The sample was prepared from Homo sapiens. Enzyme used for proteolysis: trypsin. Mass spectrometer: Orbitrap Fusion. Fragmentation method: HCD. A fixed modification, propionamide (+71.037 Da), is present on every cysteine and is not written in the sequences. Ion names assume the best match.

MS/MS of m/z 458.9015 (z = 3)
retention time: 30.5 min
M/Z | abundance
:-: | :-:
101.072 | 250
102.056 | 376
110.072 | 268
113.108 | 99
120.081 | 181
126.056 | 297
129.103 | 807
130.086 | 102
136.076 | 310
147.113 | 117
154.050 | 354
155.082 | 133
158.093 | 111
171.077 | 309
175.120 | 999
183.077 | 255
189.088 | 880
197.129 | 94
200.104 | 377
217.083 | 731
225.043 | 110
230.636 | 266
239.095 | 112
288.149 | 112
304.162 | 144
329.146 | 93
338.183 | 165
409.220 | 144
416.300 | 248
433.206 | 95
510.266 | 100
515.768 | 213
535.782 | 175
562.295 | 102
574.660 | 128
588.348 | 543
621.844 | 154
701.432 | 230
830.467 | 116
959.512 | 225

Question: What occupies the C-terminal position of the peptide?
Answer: R (arginine).

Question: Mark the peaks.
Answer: y1 (175.120); y3 (416.300); y5 (588.348); y6 (701.432); y7 (830.467); y8 (959.512); b2 (217.083); y1-NH3 (158.093); y9-NH3 2+ (535.782); a2 (189.088); int. AQ (200.104); int. EAQ (329.146); immonium Q (101.072); immonium E (102.056)

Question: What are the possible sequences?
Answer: SEAQEEIGDLKR
Confidence in the match: very strong
Lower-ranked matches: none found

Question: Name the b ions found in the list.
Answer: b2.

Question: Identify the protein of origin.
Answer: Cytospin-A (SPECC1L, Q69YQ0), residues 765 to 776.

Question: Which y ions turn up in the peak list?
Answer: y1, y3, y5, y6, y7 and y8.

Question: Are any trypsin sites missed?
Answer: Uncut after K11; total 1.